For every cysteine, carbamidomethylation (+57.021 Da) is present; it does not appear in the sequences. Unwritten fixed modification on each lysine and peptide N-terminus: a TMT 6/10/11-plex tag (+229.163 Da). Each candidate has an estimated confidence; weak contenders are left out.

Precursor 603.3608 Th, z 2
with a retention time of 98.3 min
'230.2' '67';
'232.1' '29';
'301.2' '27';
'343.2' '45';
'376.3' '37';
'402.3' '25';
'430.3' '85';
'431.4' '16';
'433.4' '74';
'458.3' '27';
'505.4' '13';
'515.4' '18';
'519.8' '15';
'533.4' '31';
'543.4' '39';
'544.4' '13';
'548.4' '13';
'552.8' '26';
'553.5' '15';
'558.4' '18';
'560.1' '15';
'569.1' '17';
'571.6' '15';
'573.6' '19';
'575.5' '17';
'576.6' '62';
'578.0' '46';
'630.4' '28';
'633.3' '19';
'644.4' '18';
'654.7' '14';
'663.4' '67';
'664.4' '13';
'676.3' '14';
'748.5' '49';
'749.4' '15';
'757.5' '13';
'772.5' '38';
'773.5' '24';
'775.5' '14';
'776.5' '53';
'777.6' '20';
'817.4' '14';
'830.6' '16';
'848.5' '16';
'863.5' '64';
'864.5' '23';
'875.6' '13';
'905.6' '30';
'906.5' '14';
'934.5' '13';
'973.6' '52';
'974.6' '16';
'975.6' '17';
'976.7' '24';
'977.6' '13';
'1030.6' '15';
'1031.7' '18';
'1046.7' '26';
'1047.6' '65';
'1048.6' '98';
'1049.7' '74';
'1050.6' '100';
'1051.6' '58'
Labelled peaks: 430.3 b2; 433.4 y2; 663.4 y4; 576.6 y3; 776.5 y5; 543.4 b3; 376.3 y1; 905.6 y6; 630.4 b4; 301.2 b1; 402.3 a2; 777.6 y5 iso1; 515.4 a3; 558.4 y3-H2O; 431.4 b2 iso1; 830.6 b6; 906.5 y6 iso1; 544.4 b3 iso1; 664.4 y4 iso1
Possible peptides:
1. AELSE[Methyl]GK [90%]
Mass error: +0.1 ppm
Explained intensity: 33%
Bond coverage: 6 of 6
From protein: Tropomyosin alpha-1 chain (Tpm1, P58771)
Location: 183-189
Precursor neutral mass: 1204.707 Da
Order not shown by the fragments: none

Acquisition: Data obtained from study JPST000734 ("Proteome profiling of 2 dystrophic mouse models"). The sample analysed here came from Mus musculus. The sample: strain: C57BL/6 background; material: tibialis anterior muscle; health: mixed: healthy and Duchenne muscular dystrophy models; time: 16 weeks of age; multiplexed genotypes: wild type, mdx, mdx52 (3 mice each). Proteolysis was carried out with trypsin. Peptides were fragmented with CID and the spectra were recorded on Q Exactive. Fragments were measured at unit resolution, so match them within 0.5 m/z.